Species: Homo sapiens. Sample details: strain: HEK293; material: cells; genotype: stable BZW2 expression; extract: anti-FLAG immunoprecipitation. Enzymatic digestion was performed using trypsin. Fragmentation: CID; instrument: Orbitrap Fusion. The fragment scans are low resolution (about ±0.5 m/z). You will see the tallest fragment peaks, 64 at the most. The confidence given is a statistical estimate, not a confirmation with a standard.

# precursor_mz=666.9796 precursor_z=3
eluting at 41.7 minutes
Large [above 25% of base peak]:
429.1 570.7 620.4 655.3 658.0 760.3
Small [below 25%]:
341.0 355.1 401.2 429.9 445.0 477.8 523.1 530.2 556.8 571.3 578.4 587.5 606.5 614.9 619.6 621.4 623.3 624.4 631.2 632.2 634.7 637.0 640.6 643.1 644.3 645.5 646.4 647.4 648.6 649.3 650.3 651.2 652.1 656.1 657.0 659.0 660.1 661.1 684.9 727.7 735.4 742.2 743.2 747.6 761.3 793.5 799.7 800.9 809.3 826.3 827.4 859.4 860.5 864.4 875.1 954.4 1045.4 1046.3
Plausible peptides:
  R[Label:13C(6)15N(4)]HVEMYQWVETEESR[Label:13C(6)15N(4)]: confident
PTMs: a heavy SILAC label on R1 and a heavy SILAC label on R15; Mass error: +0.1 ppm; Backbone bonds with an ion: 8 of 14; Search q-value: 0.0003; Organism: Homo sapiens; Order not fixed by the main ion series: R1-Y6, S14-R15
Fragment assignments:
620.4	b9++
760.3	y6
570.7	b8++
684.9	b10++
477.8	b7++
631.2	y5
799.7	b12++
859.4	y7
735.4	b11++
661.1	prec-H2O+++
1045.4	y8
761.3	y6 13C
864.4	b13++
523.1	y8++
530.2	y4
954.4	b7
743.2	y6-NH3
632.2	y5 13C
742.2	y6-H2O
1046.3	y8 13C
860.5	y7 13C
401.2	y3
587.5	y9++
809.3	b6-NH3
826.3	b6